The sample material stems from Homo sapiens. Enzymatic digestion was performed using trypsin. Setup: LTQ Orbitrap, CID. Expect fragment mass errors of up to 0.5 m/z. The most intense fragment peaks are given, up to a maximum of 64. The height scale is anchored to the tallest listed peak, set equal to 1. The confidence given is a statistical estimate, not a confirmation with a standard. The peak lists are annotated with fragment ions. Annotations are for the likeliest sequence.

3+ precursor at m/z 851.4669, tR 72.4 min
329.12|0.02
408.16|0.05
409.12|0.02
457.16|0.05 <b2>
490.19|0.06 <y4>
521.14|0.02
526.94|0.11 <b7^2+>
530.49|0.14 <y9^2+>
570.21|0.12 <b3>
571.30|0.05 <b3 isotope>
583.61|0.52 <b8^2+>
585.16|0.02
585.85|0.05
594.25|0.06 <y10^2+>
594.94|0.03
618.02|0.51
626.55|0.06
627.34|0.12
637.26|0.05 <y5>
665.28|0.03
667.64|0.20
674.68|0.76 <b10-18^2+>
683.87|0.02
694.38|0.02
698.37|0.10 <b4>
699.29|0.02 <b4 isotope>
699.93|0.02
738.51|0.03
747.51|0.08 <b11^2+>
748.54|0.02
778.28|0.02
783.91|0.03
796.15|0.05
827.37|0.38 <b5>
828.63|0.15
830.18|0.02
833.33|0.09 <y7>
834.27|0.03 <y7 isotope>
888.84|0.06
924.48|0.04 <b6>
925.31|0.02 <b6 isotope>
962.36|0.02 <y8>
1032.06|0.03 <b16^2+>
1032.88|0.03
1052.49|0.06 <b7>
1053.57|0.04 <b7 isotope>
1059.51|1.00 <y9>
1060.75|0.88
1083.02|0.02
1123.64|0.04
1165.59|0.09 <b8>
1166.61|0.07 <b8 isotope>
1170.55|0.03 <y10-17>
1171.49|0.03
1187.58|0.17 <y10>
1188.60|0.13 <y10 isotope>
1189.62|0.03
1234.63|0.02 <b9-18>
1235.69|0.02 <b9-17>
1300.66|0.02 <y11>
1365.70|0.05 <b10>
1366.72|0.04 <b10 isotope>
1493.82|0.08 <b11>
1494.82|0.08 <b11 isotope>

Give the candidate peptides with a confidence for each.
(+229.16)-QVIQEPQLSLQPEPVFTVDR - secure, 99%

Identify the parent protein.
Membrane progestin receptor alpha (PAQR7, Q86WK9), residues 16 to 35.

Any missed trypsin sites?
Zero missed sites.